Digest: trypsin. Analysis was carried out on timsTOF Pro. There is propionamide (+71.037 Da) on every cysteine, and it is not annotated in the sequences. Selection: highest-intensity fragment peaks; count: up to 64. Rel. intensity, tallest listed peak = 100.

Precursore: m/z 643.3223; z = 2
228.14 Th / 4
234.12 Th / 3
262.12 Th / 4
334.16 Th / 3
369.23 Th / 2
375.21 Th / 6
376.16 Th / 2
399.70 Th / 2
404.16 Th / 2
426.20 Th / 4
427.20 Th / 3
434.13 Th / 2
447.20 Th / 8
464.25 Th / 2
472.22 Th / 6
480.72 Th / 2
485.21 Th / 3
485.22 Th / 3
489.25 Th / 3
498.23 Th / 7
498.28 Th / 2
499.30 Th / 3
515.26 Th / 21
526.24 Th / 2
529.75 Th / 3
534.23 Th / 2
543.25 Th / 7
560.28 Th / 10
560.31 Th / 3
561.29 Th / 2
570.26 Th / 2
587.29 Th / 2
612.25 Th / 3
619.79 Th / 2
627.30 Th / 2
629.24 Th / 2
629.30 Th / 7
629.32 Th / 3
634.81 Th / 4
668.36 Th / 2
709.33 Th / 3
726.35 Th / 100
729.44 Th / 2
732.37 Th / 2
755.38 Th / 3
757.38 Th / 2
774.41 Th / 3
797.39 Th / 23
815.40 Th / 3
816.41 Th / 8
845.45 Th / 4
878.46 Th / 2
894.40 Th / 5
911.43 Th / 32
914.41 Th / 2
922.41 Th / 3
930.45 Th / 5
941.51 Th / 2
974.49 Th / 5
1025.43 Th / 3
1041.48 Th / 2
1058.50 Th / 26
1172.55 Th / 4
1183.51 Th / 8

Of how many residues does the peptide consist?
A total of 11 residues.

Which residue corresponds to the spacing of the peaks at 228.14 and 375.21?
The match is phenylalanine (F): gap 147.07, residue mass 147.07.

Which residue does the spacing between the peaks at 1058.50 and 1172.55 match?
Here the gap is 114.05, a match for asparagine (N) with its residue mass of 114.04.

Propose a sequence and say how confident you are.
INFNAPNPQDR
Conf.: confident

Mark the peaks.
y_6 = 726.35 | y_8 = 911.43 | y_9 = 1058.50 | y_7 = 797.39 | y_4 = 515.26 | b_5 = 560.28 | int(NFNA) = 447.20 | y_4-17 = 498.23 | b_5-17 = 543.25 | y_5 = 629.30 | b_3 = 375.21 | b_4-17 = 472.22 | y_8-17 = 894.40 | b_2 = 228.14 | y_10 = 1172.55 | int(NF) = 262.12 | precursor-17^2 = 634.81 | y_6-17 = 709.33 | b_4 = 489.25 | int(NF-28) = 234.12 | y_9^2 = 529.75 | y_9-17 = 1041.48 | int(NFN) = 376.16